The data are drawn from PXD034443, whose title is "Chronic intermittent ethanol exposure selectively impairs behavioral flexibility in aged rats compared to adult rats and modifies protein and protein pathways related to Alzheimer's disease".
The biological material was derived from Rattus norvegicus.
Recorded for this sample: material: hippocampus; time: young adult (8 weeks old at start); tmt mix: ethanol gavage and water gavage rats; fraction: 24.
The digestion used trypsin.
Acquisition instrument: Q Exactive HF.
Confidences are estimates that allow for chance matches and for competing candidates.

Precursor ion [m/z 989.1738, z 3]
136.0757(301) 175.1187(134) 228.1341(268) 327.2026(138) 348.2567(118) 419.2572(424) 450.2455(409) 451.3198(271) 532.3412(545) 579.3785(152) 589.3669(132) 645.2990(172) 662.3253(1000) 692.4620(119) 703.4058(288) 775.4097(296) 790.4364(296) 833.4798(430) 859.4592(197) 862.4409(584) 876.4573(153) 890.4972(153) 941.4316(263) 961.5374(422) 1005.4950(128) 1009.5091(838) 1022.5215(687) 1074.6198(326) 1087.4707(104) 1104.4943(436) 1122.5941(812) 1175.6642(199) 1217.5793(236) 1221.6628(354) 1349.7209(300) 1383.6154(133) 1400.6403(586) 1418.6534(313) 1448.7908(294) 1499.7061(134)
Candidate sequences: {"(tmtpro)-NLGNSC(triox)YLNSVVQVLFSIPDFQR": 0.90}
PTMs: a TMTpro tag on the N-terminus and trioxidation on C6
Calculated monoisotopic mass: 2964.4976 Da
Mass error: +0.7 ppm
Matched intensity: 73%
Bond coverage: 19 of 22
Protein: Ubiquitin carboxyl-terminal hydrolase (Usp5, A6ILL7)
Location: 330-352
Assignments: 175.1187 [y_1]; 450.2455 [y_3]; 662.3253 [y_5]; 775.4097 [y_6]; 862.4409 [y_7]; 1009.5091 [y_8]; 1122.5941 [y_9]; 1221.6628 [y_10]; 1349.7209 [y_11]; 1448.7908 [y_12]; 419.2572 [b_1]; 532.3412 [b_2]; 589.3669 [b_3]; 703.4058 [b_4]; 790.4364 [b_5]; 941.4316 [b_6]; 1104.4943 [b_7]; 1217.5793 [b_8]; 1418.6534 [b_10]; 645.2990 [y_5-17]; 1087.4707 [b_7-17]; 1400.6403 [b_10-18]; 1499.7061 [b_11-18]; 228.1341 [int(LN)]; 327.2026 [int(VVQ)]; 136.0757 [Imm-Y]